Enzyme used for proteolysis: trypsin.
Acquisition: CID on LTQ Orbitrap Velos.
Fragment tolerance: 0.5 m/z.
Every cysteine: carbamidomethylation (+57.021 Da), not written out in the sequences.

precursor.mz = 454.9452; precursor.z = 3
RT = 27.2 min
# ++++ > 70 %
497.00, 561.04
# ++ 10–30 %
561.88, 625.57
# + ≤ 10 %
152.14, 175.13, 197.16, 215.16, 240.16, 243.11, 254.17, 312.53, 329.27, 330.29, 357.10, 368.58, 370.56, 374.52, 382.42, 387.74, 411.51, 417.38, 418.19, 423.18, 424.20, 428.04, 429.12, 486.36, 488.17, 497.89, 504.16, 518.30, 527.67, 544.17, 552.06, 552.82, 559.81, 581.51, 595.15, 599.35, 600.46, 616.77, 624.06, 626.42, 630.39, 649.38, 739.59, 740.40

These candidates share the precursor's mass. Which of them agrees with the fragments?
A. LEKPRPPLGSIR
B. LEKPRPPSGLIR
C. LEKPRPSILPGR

Candidate C.

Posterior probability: 99%
Peak labels:
| m/z | ion |
|---|---|
| 329.27 | y3 |
| 739.59 | y7 |
| 497.00 | y9++ |
| 561.04 | y10++ |
| 374.52 | y10+++ |
| 625.57 | y11++ |
| 243.11 | b2 |
| 552.06 | y10-H2O++ |
| 740.40 | y7 isotope |